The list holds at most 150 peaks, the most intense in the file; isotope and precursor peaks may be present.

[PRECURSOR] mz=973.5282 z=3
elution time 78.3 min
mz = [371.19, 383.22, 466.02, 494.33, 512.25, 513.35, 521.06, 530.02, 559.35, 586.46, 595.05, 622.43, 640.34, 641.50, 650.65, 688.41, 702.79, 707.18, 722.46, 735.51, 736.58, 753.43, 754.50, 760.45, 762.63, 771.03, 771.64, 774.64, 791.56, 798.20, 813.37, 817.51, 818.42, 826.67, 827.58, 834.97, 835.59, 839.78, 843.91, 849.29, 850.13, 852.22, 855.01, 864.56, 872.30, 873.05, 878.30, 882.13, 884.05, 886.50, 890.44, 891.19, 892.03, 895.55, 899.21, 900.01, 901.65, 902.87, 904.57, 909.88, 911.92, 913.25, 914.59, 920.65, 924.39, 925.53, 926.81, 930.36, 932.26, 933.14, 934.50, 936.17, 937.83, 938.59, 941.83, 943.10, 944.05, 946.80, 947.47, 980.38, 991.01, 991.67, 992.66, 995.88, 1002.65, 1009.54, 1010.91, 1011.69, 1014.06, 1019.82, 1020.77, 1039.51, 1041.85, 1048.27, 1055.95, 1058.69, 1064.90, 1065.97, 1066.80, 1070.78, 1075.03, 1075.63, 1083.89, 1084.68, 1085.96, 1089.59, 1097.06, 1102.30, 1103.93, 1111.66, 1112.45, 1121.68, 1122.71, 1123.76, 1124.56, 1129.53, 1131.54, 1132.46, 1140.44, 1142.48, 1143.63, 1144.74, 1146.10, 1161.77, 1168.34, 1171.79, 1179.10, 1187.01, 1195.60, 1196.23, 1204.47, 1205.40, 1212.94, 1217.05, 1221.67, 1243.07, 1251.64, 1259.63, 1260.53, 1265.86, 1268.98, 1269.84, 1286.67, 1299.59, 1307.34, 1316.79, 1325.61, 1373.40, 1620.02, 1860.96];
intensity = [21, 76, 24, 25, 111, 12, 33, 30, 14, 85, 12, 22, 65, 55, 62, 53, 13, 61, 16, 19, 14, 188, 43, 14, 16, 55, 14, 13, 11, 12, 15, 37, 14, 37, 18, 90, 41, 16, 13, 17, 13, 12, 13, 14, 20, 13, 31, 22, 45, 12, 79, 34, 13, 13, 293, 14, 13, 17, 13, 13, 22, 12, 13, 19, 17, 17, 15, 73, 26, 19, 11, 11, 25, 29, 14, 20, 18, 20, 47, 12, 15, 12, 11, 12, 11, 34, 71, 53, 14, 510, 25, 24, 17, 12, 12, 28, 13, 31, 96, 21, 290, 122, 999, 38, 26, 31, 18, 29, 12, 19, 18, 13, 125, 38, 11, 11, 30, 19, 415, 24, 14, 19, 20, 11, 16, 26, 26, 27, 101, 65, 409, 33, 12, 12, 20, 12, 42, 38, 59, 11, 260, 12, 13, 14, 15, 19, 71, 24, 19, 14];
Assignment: (fo)-LQLEQIQQLQQQLQLQLEEQKQR [90%]
Calculated monoisotopic mass: 2917.5621 Da; Matched intensity: 60%; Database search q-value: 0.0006; Protein match: Protein bassoon (Bsn, O88737); Residues: 2458-2480; Protein's organism: Mus musculus; Precursor neutral mass: 2917.563 Da
Peak assignments: b(3) = 383.22; b(4)-H2O = 494.33; b(4) = 512.25; b(4) iso1 = 513.35; y(9)(2+) = 586.46; b(5) = 640.34; y(5) = 688.41; b(6) = 753.43; b(6) iso1 = 754.50; y(12)(2+) = 771.03; y(6) = 817.51; y(6) iso1 = 818.42; y(13)(2+) = 834.97; y(14)(2+) = 899.21; y(7) = 930.36; b(8) = 1009.54; y(16)(2+) = 1019.82; y(8) = 1058.69; y(17)-NH3(2+) or y(17)-H2O(2+) = 1075.03; y(17)(2+) = 1083.89; b(9) = 1122.71; b(9) iso1 = 1123.76; y(18)(2+) = 1140.44; y(19)-NH3(2+) or y(19)-H2O(2+) = 1195.60; y(19)(2+) = 1204.47; y(20)(2+) = 1268.98

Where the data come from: Species in the dataset: Mus musculus and Rattus norvegicus. The sample: material: brain membrane fraction; treatment: affinity purification with anti-RTN4R; method: Orbitrap Elite, CID top10. Protease for the digest: trypsin. Fragments were measured at unit resolution, so match them within 0.5 m/z.